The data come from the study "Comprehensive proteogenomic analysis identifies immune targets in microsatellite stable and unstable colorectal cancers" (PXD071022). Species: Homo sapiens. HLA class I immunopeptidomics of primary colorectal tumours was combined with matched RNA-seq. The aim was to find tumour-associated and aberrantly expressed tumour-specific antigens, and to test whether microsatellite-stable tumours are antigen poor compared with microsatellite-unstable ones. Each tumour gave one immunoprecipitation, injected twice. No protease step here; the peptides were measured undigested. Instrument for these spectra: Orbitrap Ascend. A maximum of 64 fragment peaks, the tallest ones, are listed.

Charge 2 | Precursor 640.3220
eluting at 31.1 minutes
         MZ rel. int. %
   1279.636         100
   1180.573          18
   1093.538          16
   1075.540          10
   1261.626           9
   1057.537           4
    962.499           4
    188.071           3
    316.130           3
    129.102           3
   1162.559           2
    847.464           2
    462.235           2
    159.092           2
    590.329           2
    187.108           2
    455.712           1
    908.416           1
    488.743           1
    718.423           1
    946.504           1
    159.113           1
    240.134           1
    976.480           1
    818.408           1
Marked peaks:
159.092: W immonium
159.113: a(2)
187.108: b(2)
316.130: y(2)-H2O
462.235: y(3)
590.329: y(4)
718.423: y(5)
818.408: b(7)
847.464: y(6)
946.504: b(8)
962.499: y(7)
1057.537: b(9)-H2O
1075.540: b(9)
1093.538: y(8)
1162.559: y(9)-H2O
1180.573: y(9)
1279.636: precursor
Peptide call: VSMDEKKKEW
Confidence in the match: 99%
Modifications: none
Monoisotopic mass: 1278.6278 Da
Precursor error: +1.3 ppm
Bond coverage: 9 of 9
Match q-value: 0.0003
From protein: Surfeit locus protein 4 (SURF4, O15260)
Position in protein: 260-269
Measured neutral mass: 1278.629 Da